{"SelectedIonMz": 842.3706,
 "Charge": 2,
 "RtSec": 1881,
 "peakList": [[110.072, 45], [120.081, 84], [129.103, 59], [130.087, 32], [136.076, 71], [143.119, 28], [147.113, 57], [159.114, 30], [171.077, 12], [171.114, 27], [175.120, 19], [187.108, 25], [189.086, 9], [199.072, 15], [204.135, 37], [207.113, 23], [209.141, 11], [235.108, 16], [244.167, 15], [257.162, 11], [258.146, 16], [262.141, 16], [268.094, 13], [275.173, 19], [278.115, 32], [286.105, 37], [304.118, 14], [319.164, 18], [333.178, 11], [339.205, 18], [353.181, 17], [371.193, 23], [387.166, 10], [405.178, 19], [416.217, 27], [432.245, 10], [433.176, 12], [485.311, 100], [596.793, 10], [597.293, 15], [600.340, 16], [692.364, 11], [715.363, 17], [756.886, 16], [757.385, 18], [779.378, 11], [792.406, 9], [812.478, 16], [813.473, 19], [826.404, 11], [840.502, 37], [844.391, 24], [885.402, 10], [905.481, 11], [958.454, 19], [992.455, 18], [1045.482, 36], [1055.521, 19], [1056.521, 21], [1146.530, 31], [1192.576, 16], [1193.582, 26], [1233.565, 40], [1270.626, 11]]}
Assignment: ESSFSTSNEDDPLQK, 99%
PTMs: none
Calculated monoisotopic mass: 1682.7271 Da
Error: -0.3 ppm
Matched intensity: 43%
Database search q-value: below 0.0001
Measured neutral mass: 1682.727 Da
Annotated peaks: 147.113 (y1); 275.173 (y2); 485.311 (y4); 600.340 (y5); 715.363 (y6); 958.454 (y8); 1045.482 (y9); 1146.530 (y10); 1233.565 (y11); 304.118 (b3); 129.103 (y1-H2O); 130.087 (y1-NH3); 257.162 (y2-H2O); 258.146 (y2-NH3); 826.404 (y7-H2O); 199.072 (b2-H2O); 286.105 (b3-H2O); 433.176 (b4-H2O); 189.086 (a2); 339.205 (int PLQ); 120.081 (imm F)

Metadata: Digest: trypsin. For these spectra the fragmentation method was HCD.